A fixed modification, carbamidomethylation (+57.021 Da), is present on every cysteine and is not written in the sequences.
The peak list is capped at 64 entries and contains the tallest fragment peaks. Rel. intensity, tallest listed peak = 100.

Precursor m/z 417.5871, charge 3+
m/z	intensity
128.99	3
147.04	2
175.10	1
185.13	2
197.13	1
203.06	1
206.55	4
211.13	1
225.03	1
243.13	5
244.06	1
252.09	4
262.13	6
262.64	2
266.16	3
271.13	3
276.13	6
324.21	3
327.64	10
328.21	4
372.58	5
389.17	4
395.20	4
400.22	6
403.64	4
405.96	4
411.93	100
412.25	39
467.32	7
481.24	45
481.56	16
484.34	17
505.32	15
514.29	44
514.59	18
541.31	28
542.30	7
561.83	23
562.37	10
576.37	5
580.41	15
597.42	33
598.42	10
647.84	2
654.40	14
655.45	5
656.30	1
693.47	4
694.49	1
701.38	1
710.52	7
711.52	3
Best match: KLEIILEGAHK (prob. 0.99)
Modified residues: none
Formula: C57H99N15O16
Precursor mass error: +0.0 ppm
Intensity explained: 62%
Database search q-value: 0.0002
Order taken from the database: E3-I5, G8-K11
Identified fragments: 266.16 y2-H2O+, 271.13 y5++, 327.64 y6++, 395.20 y4-NH3+, 411.93 p-H2O+++, 412.25 y4+, 467.32 b4-NH3+, 484.34 b4+ or b9++, 505.32 y9++, 541.31 y5+, 542.30 y5+ M+1, 561.83 y10++, 580.41 b5-NH3+, 597.42 b5+, 598.42 b5+ M+1, 654.40 y6+, 655.45 y6+ M+1, 693.47 b6-NH3+, 694.49 b6-NH3+ M+1, 710.52 b6+, 711.52 b6+ M+1

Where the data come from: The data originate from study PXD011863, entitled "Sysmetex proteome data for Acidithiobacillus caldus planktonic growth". Origin (species): Acidithiobacillus caldus. The protease used was trypsin. Measured on LTQ Orbitrap Elite. Low-resolution MS/MS; allow 0.5 m/z on fragment masses.